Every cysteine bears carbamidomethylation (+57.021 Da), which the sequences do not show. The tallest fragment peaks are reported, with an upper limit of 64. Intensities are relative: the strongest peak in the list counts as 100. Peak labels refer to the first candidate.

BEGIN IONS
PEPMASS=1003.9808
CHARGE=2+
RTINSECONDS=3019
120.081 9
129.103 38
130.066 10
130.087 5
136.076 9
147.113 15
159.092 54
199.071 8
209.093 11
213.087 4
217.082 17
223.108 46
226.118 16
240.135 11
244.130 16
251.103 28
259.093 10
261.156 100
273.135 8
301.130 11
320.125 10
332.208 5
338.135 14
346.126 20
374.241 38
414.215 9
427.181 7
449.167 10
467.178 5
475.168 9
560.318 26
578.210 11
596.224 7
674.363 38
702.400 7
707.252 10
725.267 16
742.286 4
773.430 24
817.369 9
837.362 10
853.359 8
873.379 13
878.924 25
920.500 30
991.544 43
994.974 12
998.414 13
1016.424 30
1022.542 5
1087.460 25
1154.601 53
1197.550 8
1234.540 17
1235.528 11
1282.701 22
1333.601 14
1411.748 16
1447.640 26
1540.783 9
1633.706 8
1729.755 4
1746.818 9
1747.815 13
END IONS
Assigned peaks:
m/z 147.113: y1
m/z 261.156: y2
m/z 374.241: y3
m/z 560.318: y4
m/z 674.363: y5
m/z 773.430: y6
m/z 920.500: y7
m/z 991.544: y8
m/z 1154.601: y9
m/z 1282.701: y10
m/z 1411.748: y11
m/z 1540.783: y12
m/z 878.924: y14^2+
m/z 251.103: b2
m/z 338.135: b3
m/z 467.178: b4
m/z 596.224: b5
m/z 725.267: b6
m/z 853.359: b7
m/z 1016.424: b8
m/z 1087.460: b9
m/z 1234.540: b10
m/z 1333.601: b11
m/z 1447.640: b12
m/z 1633.706: b13
m/z 817.369: b13^2+
m/z 1746.818: b14
m/z 129.103: y1-H2O
m/z 130.087: y1-NH3
m/z 244.130: y2-NH3
m/z 320.125: b3-H2O
m/z 449.167: b4-H2O
m/z 578.210: b5-H2O
m/z 707.252: b6-H2O
m/z 998.414: b8-H2O
m/z 223.108: a2
m/z 994.974: parent-H2O^2+
m/z 199.071: int(SE-H2O)
m/z 217.082: int(SE)
m/z 259.093: int(EE)
m/z 273.135: int(NW-CO)
m/z 301.130: int(NW)
m/z 346.126: int(SEE)
m/z 414.215: int(NWI)
m/z 475.168: int(SEEE)
m/z 120.081: immonium F
m/z 136.076: immonium Y
m/z 159.092: immonium W
m/z 1747.815: b14 iso1
First choice: SYSEEEKYAFVNWINK
Estimated confidence: near certain, 99%
Modifications: none
Theoretical neutral mass: 2005.9422 Da
Cleavages seen: 14 of 15
Precursor neutral mass: 2005.947 Da

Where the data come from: The biological material was derived from Homo sapiens. The spectra were recorded with HCD fragmentation.